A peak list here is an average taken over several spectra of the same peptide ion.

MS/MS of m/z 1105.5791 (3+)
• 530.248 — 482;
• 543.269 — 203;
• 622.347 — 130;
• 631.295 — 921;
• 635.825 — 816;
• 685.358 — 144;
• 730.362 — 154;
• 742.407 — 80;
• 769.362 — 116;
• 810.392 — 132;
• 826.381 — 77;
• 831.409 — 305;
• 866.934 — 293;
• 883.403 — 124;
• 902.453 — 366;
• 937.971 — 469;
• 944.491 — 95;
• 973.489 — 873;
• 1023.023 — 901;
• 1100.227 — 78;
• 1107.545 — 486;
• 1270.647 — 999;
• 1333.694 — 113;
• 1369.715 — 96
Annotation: 530.248 (y4); 631.295 (y5); 730.362 (y6); 831.409 (y7); 944.491 (y8); 1270.647 (y11); 635.825 (y11^2); 1369.715 (y12); 685.358 (y12^2); 543.269 (b5); 769.362 (b7); 826.381 (b8); 883.403 (b9)
Proposed peptide: LVNESPEGGPGGNILGQLAAAVPQTLTVTPEER
Confidence: probable, 90%
Calculated mass: 3313.7154 Da
Cleavages seen: 11 of 32
Residues whose order the peaks leave open: L1-S5, P6-E7, P10-A21, P23-T25, P30-R33

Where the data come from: The sample originates from Zea mays. The experiment used CID for fragmentation.